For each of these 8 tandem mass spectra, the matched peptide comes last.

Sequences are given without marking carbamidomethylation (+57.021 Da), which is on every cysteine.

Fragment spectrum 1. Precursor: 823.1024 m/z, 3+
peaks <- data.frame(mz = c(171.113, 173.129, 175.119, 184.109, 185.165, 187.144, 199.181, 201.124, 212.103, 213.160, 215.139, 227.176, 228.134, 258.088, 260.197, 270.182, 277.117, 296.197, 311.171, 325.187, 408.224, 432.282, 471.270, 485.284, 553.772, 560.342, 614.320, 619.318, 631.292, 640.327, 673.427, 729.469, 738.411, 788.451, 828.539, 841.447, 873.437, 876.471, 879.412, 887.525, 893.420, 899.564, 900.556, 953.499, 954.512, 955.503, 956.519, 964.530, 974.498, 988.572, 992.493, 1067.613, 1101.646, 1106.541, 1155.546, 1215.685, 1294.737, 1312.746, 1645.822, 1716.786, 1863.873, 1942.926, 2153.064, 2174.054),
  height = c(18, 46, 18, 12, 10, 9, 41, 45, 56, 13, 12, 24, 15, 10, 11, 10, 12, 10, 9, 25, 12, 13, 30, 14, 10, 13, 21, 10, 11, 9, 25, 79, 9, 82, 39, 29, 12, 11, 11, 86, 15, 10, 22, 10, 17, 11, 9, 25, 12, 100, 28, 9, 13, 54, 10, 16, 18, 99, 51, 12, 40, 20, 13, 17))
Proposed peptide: LLSSSFEEVYPNLTVDIQTAIK
Confidence in the match: very strong
Competing matches: none close
What each peak is: y9 = 988.57; y12 = 1312.75; y8 = 887.53; y7 = 788.45; a2 = 199.18; b9 = 992.49; y6 = 673.43; int(PNL) = 325.19; b2 = 227.18; y12-H2O = 1294.74; y11 = 1215.69; b8 = 893.42; y4 = 432.28; y5 = 560.34; y10 = 1101.65; b9-H2O = 974.50; y2 = 260.20; b10 = 1155.55; b3-H2O = 296.20; y13^2 = 738.41; int(PNLTVD) = 640.33

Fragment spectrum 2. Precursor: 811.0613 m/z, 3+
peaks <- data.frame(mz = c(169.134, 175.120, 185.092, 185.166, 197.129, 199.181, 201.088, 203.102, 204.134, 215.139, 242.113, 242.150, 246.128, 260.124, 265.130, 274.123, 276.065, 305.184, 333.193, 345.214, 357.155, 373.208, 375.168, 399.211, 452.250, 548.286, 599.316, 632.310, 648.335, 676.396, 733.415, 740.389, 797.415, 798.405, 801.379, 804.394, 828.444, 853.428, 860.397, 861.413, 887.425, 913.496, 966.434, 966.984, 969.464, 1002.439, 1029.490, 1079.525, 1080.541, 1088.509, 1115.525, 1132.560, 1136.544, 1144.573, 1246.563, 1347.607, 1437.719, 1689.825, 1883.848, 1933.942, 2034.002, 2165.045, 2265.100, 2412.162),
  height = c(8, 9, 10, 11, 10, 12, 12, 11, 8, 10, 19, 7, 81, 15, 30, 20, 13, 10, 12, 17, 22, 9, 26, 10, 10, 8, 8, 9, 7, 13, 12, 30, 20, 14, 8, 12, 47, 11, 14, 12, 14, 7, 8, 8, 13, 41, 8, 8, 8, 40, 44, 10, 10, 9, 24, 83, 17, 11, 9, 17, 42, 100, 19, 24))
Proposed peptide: QHLGGISFEYEGDAVPVLSPCR
Confidence in the match: strong
Competing matches: none close
What each peak is: y7 = 828.44; b10-NH3 = 1115.53; y4^2 = 260.12; b9 = 969.46; y15-NH3^2 = 861.41; b10 = 1132.56; y5 = 632.31; y1 = 175.12; y10-H2O^2 = 548.29

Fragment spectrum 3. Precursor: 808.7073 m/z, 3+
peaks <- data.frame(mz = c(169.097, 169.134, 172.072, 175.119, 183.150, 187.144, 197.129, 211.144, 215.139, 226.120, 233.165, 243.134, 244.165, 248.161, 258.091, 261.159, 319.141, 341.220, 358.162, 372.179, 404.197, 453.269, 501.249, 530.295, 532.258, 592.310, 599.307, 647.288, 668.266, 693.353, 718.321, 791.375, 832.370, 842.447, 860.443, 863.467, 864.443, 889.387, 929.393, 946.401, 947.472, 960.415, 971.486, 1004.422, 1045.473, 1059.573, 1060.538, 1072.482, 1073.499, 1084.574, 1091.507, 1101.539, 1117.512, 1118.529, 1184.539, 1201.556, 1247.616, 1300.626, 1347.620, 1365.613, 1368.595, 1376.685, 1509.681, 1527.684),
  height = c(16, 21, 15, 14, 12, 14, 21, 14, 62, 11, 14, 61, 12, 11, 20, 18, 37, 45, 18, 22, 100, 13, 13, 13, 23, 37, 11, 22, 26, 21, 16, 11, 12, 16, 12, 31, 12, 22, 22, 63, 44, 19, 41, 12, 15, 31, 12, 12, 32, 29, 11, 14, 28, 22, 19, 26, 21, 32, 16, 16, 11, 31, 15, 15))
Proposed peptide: YGFCPHELLFTLGGNADGAPCK
Confidence in the match: strong
Competing matches: none close
What each peak is: y3 = 404.20; y10 = 946.40; b9 = 1117.51; y5 = 532.26; y10-NH3 = 929.39; y9 = 889.39; y6 = 647.29; b11 = 1365.61; b11-H2O = 1347.62; y7 = 718.32; b8 = 1004.42; y8 = 832.37; int(GAP) = 226.12

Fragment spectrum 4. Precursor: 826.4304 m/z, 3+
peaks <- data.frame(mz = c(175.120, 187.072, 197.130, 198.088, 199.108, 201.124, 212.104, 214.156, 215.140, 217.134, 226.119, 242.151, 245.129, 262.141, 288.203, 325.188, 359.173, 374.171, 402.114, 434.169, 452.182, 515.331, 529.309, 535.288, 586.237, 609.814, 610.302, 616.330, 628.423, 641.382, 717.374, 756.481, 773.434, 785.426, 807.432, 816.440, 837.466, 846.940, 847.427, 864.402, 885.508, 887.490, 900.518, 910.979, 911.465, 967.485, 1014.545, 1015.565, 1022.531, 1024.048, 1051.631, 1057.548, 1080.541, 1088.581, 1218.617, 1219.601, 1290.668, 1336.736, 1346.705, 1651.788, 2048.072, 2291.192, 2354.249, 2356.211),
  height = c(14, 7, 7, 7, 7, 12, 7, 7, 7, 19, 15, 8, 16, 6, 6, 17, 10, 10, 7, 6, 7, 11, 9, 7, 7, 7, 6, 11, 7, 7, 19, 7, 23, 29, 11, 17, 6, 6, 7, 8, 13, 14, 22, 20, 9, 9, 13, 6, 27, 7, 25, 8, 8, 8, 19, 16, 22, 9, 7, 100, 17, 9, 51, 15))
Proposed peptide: GEPFEMLTIIKPEGYQVQVNGK
Confidence in the match: strong
Competing matches: none close
What each peak is: y11 = 1218.62; y16-NH3^2 = 885.51; y20 = 2291.19; b19^2 = 1080.54; y19-H2O^2 = 1088.58; y12 = 1346.71; b2 = 187.07; y18^2 = 1024.05; y11^2 = 609.81; y15^2 = 837.47

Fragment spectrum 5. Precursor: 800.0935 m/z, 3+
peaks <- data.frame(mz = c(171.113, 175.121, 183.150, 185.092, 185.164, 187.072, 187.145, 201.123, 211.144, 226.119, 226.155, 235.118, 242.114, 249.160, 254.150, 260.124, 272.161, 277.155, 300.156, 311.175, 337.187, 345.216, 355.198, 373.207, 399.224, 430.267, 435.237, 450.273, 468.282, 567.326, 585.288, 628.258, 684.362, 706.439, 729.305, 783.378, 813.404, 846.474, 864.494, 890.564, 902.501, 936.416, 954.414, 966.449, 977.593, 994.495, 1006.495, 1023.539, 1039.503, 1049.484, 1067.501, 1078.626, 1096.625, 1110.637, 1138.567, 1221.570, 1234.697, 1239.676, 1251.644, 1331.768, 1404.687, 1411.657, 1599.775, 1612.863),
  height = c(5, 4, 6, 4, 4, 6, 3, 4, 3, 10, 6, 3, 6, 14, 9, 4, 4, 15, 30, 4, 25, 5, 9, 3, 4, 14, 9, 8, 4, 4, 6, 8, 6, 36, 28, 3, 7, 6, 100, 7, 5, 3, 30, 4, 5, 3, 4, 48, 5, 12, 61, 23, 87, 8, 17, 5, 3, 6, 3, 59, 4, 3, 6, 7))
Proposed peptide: TPPCCLPQIPGVTIPSLHPVSK
Confidence in the match: strong
Competing matches: none close
What each peak is: y8 = 864.49; b9 = 1067.50; y13 = 1331.77; b8 = 954.41; b6 = 729.31; y10 = 1078.63; y4 = 430.27; b9-H2O = 1049.48; int(PQ) = 226.12; int(PGV) = 254.15; int(PSLH) = 435.24; int(PGVT) = 355.20; int(PPCCL) = 628.26; int(LP-CO) = 183.15; a9 = 1039.50; b11 = 1221.57; a2 = 171.11; int(VT) = 201.12; int(TIPS) = 399.22; int(PS) = 185.09; y5 = 567.33; int(PGVTI) = 468.28; int(LP) = 211.14; int(HP) = 235.12

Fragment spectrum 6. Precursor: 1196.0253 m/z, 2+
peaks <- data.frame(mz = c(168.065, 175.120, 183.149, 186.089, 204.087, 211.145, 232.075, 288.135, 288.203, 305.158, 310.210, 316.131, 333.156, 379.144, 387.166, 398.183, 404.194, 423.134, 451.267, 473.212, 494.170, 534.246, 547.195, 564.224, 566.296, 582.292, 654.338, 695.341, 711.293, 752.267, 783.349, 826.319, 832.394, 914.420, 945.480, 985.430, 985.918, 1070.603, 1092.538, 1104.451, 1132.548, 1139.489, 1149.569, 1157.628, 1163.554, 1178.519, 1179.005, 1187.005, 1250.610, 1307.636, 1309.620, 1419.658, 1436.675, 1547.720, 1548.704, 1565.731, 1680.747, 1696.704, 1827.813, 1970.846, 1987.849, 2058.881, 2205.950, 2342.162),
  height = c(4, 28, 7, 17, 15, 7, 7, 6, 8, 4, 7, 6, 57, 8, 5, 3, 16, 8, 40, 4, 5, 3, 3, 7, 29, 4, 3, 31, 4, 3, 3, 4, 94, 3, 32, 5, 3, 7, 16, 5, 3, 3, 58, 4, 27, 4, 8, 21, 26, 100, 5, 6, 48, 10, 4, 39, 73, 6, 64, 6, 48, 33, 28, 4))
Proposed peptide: NAFACFDEEGTGFIHEDYLR
Confidence in the match: very strong
Competing matches: none close
What each peak is: y11 = 1307.64; y6 = 832.39; y14 = 1680.75; y15 = 1827.81; y9 = 1149.57; b3 = 333.16; y12 = 1436.68; y16 = 1987.85; y3 = 451.27; y13 = 1565.73; y17 = 2058.88; y7 = 945.48; y5 = 695.34; y4 = 566.30; y1 = 175.12; y18 = 2205.95; y10 = 1250.61; precursor-H2O^2 = 1187.01; b2 = 186.09; b4 = 404.19; y8 = 1092.54; y13-H2O = 1547.72; y2 = 288.20; int(FAC) = 379.14; int(CFD) = 423.13; b5 = 564.22; int(AC) = 232.08; y16-NH3 = 1970.85; y12-NH3 = 1419.66; b15 = 1696.70; b3-NH3 = 316.13; int(ACFD) = 494.17; b4-NH3 = 387.17; y16-H2O^2 = 985.43; b7 = 826.32; y13-NH3 = 1548.70; b6 = 711.29; a3 = 305.16; b5-NH3 = 547.20; y16-NH3^2 = 985.92; y9-NH3 = 1132.55; y15^2 = 914.42

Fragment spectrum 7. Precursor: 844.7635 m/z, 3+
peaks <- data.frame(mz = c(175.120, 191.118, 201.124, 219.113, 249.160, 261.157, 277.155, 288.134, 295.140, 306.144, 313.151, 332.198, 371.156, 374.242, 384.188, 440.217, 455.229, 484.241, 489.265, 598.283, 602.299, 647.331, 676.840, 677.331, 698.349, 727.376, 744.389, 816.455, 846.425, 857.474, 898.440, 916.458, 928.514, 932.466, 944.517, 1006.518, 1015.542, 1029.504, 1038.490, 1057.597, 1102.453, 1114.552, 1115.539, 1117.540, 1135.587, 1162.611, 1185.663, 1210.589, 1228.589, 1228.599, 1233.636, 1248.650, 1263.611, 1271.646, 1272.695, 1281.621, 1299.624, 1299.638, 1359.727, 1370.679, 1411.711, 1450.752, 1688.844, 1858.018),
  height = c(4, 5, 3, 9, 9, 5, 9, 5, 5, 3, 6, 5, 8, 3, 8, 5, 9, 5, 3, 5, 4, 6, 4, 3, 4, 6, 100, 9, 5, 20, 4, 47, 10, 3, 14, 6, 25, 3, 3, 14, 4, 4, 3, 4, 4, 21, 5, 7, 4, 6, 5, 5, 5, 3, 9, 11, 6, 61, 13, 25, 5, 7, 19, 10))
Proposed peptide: KGTYTFFAPTNAAFSALPSADLNK
Confidence in the match: very strong
Competing matches: none close
What each peak is: y7 = 744.39; b12 = 1299.64; b8 = 916.46; b13 = 1370.68; y10 = 1015.54; y11 = 1162.61; y8 = 857.47; b12-H2O = 1281.62; y9 = 928.51; int(FA) = 219.11; int(PTNAA) = 455.23; int(PSAD) = 371.16; int(APTN) = 384.19; b11-H2O = 1210.59; y7-NH3 = 727.38; y6 = 647.33; b11 = 1228.60; int(PTN) = 313.15; int(PSADLN) = 598.28; int(PTN-H2O) = 295.14; y2 = 261.16; int(FA-CO) = 191.12; int(PSADL) = 484.24; int(AFS-H2O) = 288.13; y12 = 1233.64; b6 = 698.35; b13-H2O^2 = 676.84; b8-H2O = 898.44; b10 = 1114.55; y3 = 374.24; a12 = 1271.65; y4 = 489.27; int(AFS) = 306.14; b13-NH3^2 = 677.33

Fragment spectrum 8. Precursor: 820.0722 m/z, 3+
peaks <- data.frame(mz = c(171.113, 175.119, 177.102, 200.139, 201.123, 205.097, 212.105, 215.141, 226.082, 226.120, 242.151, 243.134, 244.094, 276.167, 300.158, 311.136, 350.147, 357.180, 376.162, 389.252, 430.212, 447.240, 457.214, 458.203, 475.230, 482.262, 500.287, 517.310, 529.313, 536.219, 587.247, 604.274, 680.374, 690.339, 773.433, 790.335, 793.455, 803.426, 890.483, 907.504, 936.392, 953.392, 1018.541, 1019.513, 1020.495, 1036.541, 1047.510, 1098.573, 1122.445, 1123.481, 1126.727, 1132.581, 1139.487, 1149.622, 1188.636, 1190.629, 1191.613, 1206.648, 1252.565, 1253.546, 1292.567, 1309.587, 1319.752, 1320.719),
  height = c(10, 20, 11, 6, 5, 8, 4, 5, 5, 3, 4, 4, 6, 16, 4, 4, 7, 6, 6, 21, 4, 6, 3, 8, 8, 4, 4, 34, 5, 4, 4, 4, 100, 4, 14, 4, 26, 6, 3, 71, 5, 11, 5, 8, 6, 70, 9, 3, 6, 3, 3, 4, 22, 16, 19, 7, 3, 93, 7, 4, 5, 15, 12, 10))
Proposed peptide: GFGNVEGEYWLGLENLYQLTR
Confidence in the match: very strong
Competing matches: none close
What each peak is: y5 = 680.37; y10 = 1206.65; y7 = 907.50; y8 = 1036.54; y4 = 517.31; y6 = 793.46; b10 = 1139.49; y3 = 389.25; y1 = 175.12; y10-H2O = 1188.64; y2 = 276.17; y9 = 1149.62; b12 = 1309.59; a2 = 177.10; int(LG) = 171.11; y8-NH3 = 1019.51; b5 = 475.23; b5-NH3 = 458.20; b2 = 205.10; b11 = 1252.57; int(EN) = 244.09; int(LEN) = 357.18; b10-NH3 = 1122.45; b4 = 376.16; b12-NH3 = 1292.57; int(EN-H2O) = 226.08; int(LT) = 215.14; y8-H2O = 1018.54; b6-NH3 = 587.25; int(GLE) = 300.16; b6 = 604.27; int(QL) = 242.15; y4-NH3 = 500.29; b8 = 790.34; int(LE) = 243.13; y7-NH3 = 890.48

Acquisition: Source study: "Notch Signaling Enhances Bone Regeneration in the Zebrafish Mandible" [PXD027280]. This one is from Danio rerio. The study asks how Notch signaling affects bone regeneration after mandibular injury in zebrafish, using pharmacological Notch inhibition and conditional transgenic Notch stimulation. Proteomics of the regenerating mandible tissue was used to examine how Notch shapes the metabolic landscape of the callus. Digested with trypsin. Mass spectrometer used: Q Exactive HF. Peaks come from MaxQuant's processed lists, in which most multiply charged fragments are given as 1+.